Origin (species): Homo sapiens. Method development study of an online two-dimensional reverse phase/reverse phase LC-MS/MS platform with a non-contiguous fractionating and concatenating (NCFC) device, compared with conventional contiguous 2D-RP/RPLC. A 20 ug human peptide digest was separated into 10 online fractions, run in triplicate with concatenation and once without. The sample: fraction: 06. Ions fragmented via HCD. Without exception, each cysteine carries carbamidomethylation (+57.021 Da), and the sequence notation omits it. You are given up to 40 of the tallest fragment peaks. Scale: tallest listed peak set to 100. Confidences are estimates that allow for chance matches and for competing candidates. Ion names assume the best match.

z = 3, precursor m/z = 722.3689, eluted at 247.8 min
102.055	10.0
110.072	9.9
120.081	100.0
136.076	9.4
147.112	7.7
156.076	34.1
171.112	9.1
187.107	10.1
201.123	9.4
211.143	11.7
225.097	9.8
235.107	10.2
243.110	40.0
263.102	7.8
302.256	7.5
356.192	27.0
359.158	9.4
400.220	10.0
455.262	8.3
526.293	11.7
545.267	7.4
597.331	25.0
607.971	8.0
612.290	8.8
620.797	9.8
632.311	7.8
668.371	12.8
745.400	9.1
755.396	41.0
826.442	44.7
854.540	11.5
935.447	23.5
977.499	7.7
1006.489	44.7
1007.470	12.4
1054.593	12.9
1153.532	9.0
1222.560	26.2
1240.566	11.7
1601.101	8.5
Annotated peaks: y1 156.076; y2 243.110; y3 356.192; y4 455.262; y5 526.293; y6 597.331; y7 668.371; y8 755.396; y9 826.442; b8 935.447; b9 1006.489; b10 1153.532; b11 1240.566; b11^2 620.797; y2-18 225.097; b11-18 1222.560; b11-17^2 612.290; int. VA 171.112; int. SV 187.107; int. SL 201.123; int. FS 235.107; E immonium 102.055; H immonium 110.072; F immonium 120.081
Matches:
#1 KNFESLSEAFSVASAAAVLSH | 99%
Modified residues: none | Chemical formula: C96H149N25O32 | Error: +2.2 ppm | Backbone bonds with an ion: 13 of 20 | From protein: Dolichyl-diphosphooligosaccharide--protein glycosyltransferase subunit 2 (RPN2, P04844) | Organism: Homo sapiens | Observed mass: 2164.085 Da